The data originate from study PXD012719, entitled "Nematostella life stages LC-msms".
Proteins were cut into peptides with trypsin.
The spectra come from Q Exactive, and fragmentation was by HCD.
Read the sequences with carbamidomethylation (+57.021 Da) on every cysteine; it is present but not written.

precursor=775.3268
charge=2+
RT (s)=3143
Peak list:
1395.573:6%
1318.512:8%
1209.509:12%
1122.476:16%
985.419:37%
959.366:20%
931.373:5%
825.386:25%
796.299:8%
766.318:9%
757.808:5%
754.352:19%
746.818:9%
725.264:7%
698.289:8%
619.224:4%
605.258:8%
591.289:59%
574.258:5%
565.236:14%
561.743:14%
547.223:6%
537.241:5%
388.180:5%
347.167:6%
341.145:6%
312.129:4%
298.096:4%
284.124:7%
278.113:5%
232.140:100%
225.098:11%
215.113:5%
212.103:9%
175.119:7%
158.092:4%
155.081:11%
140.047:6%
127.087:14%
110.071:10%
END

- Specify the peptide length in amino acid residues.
  14 residues long.

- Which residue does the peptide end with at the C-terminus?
  Arginine [R].

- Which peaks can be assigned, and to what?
  imm. H at 110.071; a2+ at 127.087; b2+ at 155.081; y1-NH3+ at 158.092; y1+ at 175.119; b3+ at 212.103; y2-NH3+ at 215.113; SH internal at 225.098; y2+ at 232.140; PGE internal at 284.124; HC internal at 298.096; b4+ at 341.145; y3+ at 347.167; a6+ at 537.241; b6-H2O+ at 547.223; y9++ at 561.743; b6+ at 565.236; y5-NH3+ at 574.258; y5+ at 591.289; y10++ at 605.258; y12++ at 698.289; b7+ at 725.264; y13++ at 746.818; y6+ at 754.352; parent-H2O++ at 766.318; b8+ at 796.299; y7+ at 825.386; a9+ at 931.373; b9+ at 959.366; y8+ at 985.419; y9+ at 1122.476; y10+ at 1209.509; b12+ at 1318.512; y12+ at 1395.573

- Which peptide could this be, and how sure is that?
  GPGESHCAYPFDGR [very strong, 99%]

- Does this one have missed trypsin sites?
  None present.

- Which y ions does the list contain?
  y1, y2, y3, y5, y6, y7, y8, y9, y10, y12 and y13.

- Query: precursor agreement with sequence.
  Error -1.6 ppm vs. calculated m/z 775.3281.

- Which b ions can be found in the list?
  b2, b3, b4, b6, b7, b8, b9 and b12.